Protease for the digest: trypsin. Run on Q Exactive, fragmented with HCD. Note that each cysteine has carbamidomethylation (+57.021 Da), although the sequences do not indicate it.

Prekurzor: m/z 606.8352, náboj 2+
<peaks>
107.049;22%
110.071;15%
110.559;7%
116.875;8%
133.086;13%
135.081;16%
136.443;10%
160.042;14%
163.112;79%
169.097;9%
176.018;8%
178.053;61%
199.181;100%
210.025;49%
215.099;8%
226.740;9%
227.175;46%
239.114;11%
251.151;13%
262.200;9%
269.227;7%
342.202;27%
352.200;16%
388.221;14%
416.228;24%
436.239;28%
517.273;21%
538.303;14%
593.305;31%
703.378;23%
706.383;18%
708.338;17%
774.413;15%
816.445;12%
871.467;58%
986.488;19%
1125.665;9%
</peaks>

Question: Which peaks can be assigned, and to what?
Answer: y3 +HLF = 416.23, y4 +T = 517.27, y6 +SV = 703.38, y7 +A = 774.41, y8 +P = 871.47, y8²⁺ = 436.24, y9 +D = 986.49, b2 +LL = 227.18, b3 +D = 342.20, a2 = 199.18, int PA = 169.10, int TH = 239.11, int HL = 251.15, int THL = 352.20, int PASVTH = 593.31, imm(H) = 110.07

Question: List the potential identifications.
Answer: LLDPASVTHLF, 0.99

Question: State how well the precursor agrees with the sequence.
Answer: The calculated m/z is 606.8348, so the error is +0.7 ppm.